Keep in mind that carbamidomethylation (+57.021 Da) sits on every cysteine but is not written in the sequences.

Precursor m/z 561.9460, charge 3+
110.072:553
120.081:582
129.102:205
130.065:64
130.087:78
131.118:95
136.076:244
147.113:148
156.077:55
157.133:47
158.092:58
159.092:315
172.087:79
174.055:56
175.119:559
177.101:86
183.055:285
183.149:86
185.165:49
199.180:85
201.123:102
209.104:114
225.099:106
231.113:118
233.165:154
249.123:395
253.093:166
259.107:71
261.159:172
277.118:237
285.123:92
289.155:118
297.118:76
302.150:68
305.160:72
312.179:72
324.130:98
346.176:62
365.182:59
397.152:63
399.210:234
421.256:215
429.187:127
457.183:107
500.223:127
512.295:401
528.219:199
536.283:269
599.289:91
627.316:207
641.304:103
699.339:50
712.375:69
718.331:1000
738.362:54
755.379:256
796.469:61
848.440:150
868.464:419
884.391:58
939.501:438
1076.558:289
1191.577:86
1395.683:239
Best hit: [+27.9949]-FIGFDHALQDLSHR, moderate
What each peak is:
imm H 110.072
imm F 120.081
y1-NH3 158.092
y1 175.119
int. LS 201.123
int. HA 209.104
int. SH 225.099
int. DH 253.093
a2 261.159
b2 289.155
y5-H2O++ 305.160
y2 312.179
int. DHA 324.130
b3 346.176
y3 399.210
int. GFDH 457.183
y4 512.295
y5 627.316
y6 755.379
y7 868.464
y8 939.501
y9 1076.558
y10 1191.577
y12 1395.683

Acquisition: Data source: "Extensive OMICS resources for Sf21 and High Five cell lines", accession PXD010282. Species in the dataset: Spodoptera frugiperda and Trichoplusia ni. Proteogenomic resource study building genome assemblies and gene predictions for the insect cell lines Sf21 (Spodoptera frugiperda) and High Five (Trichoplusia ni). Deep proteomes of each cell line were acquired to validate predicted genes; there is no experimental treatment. Experimental condition: strain: Sf21; material: cells; extract: tryptic peptides, high pH reversed-phase prefractionated; method: MaxQuant Andromeda peak list, HCD FTMS. Enzymatic digestion was performed using trypsin. These are deconvoluted peaks, so an ion of higher charge, the precursor included, can appear at its 1+ m/z.